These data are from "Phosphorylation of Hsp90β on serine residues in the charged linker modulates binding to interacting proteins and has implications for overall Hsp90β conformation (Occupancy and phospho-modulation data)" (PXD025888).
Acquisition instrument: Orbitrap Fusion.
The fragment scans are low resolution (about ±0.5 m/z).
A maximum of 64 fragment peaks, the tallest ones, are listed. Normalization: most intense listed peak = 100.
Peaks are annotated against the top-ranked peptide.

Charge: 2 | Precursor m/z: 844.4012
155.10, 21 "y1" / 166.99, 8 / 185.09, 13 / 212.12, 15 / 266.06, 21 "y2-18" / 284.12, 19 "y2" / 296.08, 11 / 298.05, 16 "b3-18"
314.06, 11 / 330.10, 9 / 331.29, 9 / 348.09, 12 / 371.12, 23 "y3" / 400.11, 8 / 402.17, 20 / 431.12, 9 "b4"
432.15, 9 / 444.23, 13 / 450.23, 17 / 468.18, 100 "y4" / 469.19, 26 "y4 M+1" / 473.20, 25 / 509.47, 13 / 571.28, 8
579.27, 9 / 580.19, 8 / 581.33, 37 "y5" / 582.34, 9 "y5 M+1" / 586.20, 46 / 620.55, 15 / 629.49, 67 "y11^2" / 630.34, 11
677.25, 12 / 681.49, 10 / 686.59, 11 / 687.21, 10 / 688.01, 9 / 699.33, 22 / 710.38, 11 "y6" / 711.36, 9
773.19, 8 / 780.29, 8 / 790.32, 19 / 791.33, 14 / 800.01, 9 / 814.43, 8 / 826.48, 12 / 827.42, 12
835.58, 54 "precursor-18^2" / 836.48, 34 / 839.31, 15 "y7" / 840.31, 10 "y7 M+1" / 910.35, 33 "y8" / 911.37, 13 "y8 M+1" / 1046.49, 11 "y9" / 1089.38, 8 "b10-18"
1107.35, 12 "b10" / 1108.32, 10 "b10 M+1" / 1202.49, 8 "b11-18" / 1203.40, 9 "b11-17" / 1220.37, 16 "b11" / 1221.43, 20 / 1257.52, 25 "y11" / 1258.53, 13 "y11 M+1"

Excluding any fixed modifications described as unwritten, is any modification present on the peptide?
Yes, it has a heavy SILAC label on K7 and a heavy SILAC label on K15.

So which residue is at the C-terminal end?
The residue is lysine (K).

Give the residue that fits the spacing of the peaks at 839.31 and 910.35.
The spacing comes out at 71.04. That corresponds to alanine (A), residue mass 71.04.

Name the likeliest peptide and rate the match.
  EGEDPNK(+8)AEELPSEK(+8) (confidence 99%)